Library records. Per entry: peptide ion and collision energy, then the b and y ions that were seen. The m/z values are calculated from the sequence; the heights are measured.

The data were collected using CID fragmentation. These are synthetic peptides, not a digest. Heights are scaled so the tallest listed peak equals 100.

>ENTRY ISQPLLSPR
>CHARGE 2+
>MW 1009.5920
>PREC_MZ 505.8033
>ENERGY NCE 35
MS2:
175.12:1.2 (y1),
201.12:2.4 (b2),
272.17:6.2 (y2),
293.19:1.5 (y5^2+),
329.18:6.4 (b3),
341.72:4.5 (y6^2+),
359.20:29.7 (y3),
405.75:25.9 (y7^2+),
426.23:1.1 (b4),
449.26:5.4 (y8^2+),
472.29:7.5 (y4),
539.32:3.9 (b5),
585.37:2.4 (y5),
652.40:16.6 (b6),
682.42:100.0 (y6),
739.43:3.6 (b7),
810.48:7.8 (y7),
836.49:0.4 (b8),
897.52:2.9 (y8)
END

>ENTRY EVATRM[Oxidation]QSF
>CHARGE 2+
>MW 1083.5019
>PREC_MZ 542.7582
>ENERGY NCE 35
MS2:
166.09:19.4 (y1),
229.12:11.1 (b2),
253.12:43.6 (y2),
279.16:3.7 (b5^2+),
300.16:4.9 (b3),
381.18:11.8 (y3),
393.18:25.6 (y6^2+),
401.20:9.1 (b4),
416.70:4.1 (b7^2+),
428.70:100.0 (y7^2+),
460.22:78.7 (b8^2+),
478.24:55.5 (y8^2+),
528.21:16.5 (y4),
557.30:10.7 (b5),
684.31:41.4 (y5),
704.34:4.5 (b6),
785.36:36.6 (y6),
832.40:13.7 (b7),
856.40:52.2 (y7),
919.43:6.8 (b8)
END

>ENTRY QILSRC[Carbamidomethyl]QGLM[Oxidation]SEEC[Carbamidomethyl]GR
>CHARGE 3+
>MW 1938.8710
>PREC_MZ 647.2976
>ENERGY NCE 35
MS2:
232.14:2.1 (y2),
242.15:3.4 (b2),
261.11:1.6 (y4^2+),
325.63:0.9 (y5^2+),
355.23:2.6 (b3),
369.15:4.6 (y6^2+),
379.70:2.2 (b6^2+),
392.17:11.4 (y3),
442.67:20.2 (y7^2+),
443.73:3.5 (b7^2+),
472.24:1.2 (b8^2+),
499.21:7.2 (y8^2+),
521.21:28.1 (y4),
527.72:6.0 (y9^2+),
528.78:8.0 (b9^2+),
591.75:5.5 (y10^2+),
598.37:3.2 (b5),
602.30:9.0 (b10^2+),
650.26:2.0 (y5),
671.76:6.6 (y11^2+),
710.34:2.5 (b12^2+),
737.29:44.4 (y6),
749.81:10.0 (y12^2+),
758.40:3.1 (b6),
774.86:4.9 (b13^2+),
793.33:40.2 (y13^2+),
849.87:100.0 (y14^2+),
883.39:2.7 (b15^2+),
884.32:30.4 (y7),
886.46:8.1 (b7),
906.41:3.1 (y15^2+),
943.48:1.6 (b8),
997.41:1.9 (y8),
1054.43:4.9 (y9),
1056.56:3.1 (b9),
1182.49:0.3 (y10),
1290.63:0.1 (b11),
1342.52:0.1 (y11)
END

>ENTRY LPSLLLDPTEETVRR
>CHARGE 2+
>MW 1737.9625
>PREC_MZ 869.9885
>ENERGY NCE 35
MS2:
298.18:3.8 (b3),
331.22:1.6 (y2),
411.26:8.7 (b4),
524.34:14.3 (b5),
531.34:3.4 (y4),
551.78:1.1 (y9^2+),
608.32:2.9 (y10^2+),
637.43:7.7 (b6),
660.38:5.1 (y5),
664.86:1.3 (y11^2+),
721.40:4.3 (y12^2+),
752.46:78.0 (b7),
764.92:3.2 (y13^2+),
789.42:1.5 (y6),
813.45:23.7 (y14^2+),
849.51:7.4 (b8),
890.47:0.5 (y7),
950.56:0.7 (b9),
987.52:100.0 (y8),
1079.60:1.9 (b10),
1102.55:3.6 (y9),
1208.64:1.0 (b11),
1215.63:1.1 (y10),
1309.69:1.1 (b12),
1328.72:0.4 (y11),
1408.76:0.3 (b13),
1441.80:0.1 (y12),
1528.83:0.1 (y13),
1564.86:1.0 (b14)
END

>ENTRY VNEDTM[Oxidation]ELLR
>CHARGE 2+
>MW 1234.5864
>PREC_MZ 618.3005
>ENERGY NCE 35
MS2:
175.12:3.9 (y1),
214.12:24.6 (b2),
288.20:28.3 (y2),
339.19:0.8 (y5^2+),
343.16:15.3 (b3),
389.71:2.3 (y6^2+),
401.29:17.4 (y3),
447.22:0.7 (y7^2+),
458.19:12.0 (b4),
530.33:22.0 (y4),
568.77:64.8 (y9^2+),
677.37:24.2 (y5),
706.27:5.0 (b6),
778.41:44.5 (y6),
835.31:5.1 (b7),
893.44:75.0 (y7),
948.40:12.9 (b8),
1022.48:100.0 (y8),
1061.48:16.9 (b9),
1136.53:7.3 (y9)
END

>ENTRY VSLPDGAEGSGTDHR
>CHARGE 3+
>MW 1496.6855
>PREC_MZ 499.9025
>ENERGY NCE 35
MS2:
156.59:0.2 (y2^2+),
175.12:0.2 (y1),
187.11:5.0 (b2),
214.11:0.1 (y3^2+),
293.14:0.2 (y5^2+),
300.19:2.2 (b3),
312.18:2.9 (y2),
336.66:0.2 (y6^2+),
365.17:0.8 (y7^2+),
397.24:0.3 (b4),
427.20:0.4 (y3),
429.69:0.6 (y8^2+),
465.21:0.5 (y9^2+),
493.72:2.8 (y10^2+),
512.27:0.4 (b5),
528.25:0.3 (y4),
551.23:3.0 (y11^2+),
569.29:0.7 (b6),
585.27:0.8 (y5),
599.76:100.0 (y12^2+),
640.33:0.4 (b7),
656.30:66.5 (y13^2+),
662.29:0.3 (b14^2+),
672.31:0.3 (y6),
699.82:35.8 (y14^2+),
729.33:1.0 (y7),
769.37:0.2 (b8),
826.39:0.1 (b9),
858.37:0.1 (y8),
913.43:0.1 (b10),
929.41:0.1 (y9),
970.45:0.1 (b11),
986.43:0.2 (y10),
1071.50:0.1 (b12),
1186.52:0.1 (b13),
1198.51:0.1 (y12)
END

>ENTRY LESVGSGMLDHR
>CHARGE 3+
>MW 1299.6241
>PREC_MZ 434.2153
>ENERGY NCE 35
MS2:
156.59:1.3 (y2^2+),
175.12:0.7 (y1),
214.11:1.0 (y3^2+),
243.13:27.3 (b2),
270.65:1.1 (y4^2+),
312.18:4.3 (y2),
330.17:2.2 (b3),
336.17:0.6 (y5^2+),
364.68:1.2 (y6^2+),
408.20:1.0 (y7^2+),
427.20:6.7 (y3),
429.23:1.6 (b4),
436.71:0.6 (y8^2+),
486.24:5.7 (y9^2+),
486.26:5.7 (b5),
529.76:100.0 (y10^2+),
540.29:2.3 (y4),
563.76:1.0 (b11^2+),
573.29:0.6 (b6),
594.28:18.8 (y11^2+),
630.31:0.5 (b7),
671.33:0.3 (y5),
728.35:0.3 (y6),
761.35:0.4 (b8),
815.38:0.2 (y7),
872.40:0.8 (y8),
874.43:0.1 (b9),
971.47:0.1 (y9),
989.46:0.1 (b10)
END

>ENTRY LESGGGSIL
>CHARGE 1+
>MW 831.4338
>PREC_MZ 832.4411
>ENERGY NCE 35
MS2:
243.13:1.0 (b2),
245.19:0.2 (y2),
330.17:1.4 (b3),
332.22:0.2 (y3),
387.19:0.5 (b4),
389.24:0.6 (y4),
444.21:2.4 (b5),
446.26:1.9 (y5),
501.23:7.3 (b6),
503.28:6.9 (y6),
588.26:22.1 (b7),
590.31:39.0 (y7),
701.35:100.0 (b8),
719.36:3.3 (y8)
END